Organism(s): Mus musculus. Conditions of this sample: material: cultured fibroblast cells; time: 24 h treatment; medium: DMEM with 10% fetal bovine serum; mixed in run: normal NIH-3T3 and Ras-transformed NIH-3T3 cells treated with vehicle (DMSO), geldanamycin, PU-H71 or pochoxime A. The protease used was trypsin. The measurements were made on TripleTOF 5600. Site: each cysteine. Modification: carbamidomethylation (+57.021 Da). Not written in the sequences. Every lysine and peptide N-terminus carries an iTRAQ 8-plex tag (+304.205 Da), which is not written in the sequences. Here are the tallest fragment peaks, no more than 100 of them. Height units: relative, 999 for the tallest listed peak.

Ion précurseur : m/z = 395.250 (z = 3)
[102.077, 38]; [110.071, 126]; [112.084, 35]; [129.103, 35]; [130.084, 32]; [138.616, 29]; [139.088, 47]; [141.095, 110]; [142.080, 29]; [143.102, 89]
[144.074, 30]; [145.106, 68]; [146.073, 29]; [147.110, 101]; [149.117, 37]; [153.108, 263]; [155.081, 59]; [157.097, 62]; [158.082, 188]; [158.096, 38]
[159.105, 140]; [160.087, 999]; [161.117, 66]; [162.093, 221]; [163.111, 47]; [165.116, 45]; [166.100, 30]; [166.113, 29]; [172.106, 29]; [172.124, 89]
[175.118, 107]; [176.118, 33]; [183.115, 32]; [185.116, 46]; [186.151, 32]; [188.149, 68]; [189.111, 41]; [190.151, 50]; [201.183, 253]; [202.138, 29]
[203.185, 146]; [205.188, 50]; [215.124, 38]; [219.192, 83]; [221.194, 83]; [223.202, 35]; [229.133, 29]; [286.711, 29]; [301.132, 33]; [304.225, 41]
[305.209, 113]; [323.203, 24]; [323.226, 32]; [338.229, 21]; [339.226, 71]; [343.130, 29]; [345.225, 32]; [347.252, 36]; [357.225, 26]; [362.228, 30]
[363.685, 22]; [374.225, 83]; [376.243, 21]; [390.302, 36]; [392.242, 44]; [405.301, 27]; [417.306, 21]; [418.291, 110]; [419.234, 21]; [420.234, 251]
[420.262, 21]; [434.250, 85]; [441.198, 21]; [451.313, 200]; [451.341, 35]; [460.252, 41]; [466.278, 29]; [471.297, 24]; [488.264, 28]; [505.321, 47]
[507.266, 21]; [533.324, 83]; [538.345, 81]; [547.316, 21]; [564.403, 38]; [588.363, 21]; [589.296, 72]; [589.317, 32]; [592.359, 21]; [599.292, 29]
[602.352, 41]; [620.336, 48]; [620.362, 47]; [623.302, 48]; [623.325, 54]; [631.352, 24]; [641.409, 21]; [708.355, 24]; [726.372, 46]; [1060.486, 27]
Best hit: EVLHLLR, very likely
Modifications: only the fixed ones
Elemental formula: C47[13C]7H94N15[15N]O13
Calculated monoisotopic mass: 1182.7391 Da
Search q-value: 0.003
Annotation: 110.071 is imm(H), 175.118 is y1, 434.250 is b1, 533.324 is b2, 538.345 is y4, 505.321 is b6^2+, 392.242 is b4^2+